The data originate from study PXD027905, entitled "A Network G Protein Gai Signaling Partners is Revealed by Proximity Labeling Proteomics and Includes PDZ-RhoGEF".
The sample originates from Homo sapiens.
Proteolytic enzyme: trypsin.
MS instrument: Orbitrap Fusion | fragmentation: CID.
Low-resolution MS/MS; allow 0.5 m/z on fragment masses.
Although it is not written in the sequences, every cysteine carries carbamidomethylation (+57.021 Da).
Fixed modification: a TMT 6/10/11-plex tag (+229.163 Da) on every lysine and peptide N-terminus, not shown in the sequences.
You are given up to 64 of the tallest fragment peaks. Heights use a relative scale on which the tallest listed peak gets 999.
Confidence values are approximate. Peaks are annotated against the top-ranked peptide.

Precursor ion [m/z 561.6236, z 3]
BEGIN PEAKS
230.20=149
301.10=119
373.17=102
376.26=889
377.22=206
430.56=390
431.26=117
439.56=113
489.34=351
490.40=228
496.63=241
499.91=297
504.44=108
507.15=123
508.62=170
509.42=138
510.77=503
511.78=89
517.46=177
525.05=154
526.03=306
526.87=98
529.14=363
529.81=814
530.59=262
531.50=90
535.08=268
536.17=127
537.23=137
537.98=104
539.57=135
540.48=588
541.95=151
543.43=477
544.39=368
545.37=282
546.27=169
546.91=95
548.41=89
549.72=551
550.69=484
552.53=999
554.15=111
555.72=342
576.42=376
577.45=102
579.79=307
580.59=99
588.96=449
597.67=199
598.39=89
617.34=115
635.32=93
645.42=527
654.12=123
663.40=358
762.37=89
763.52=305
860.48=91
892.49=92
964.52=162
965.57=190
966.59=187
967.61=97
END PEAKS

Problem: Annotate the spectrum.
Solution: 376.26 y1; 645.42 b9-H2O++ or y4-H2O; 510.77 b6++; 430.56 b5++; 576.42 y3; 663.40 y4; 489.34 y2; 555.72 prec-H2O+++; 377.22 y1 iso1; 597.67 b8++; 617.34 b3; 554.15 b7++; 373.17 b4++; 860.48 b5

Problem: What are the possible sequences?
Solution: HYSQDCSSIK
Est. probability: 99%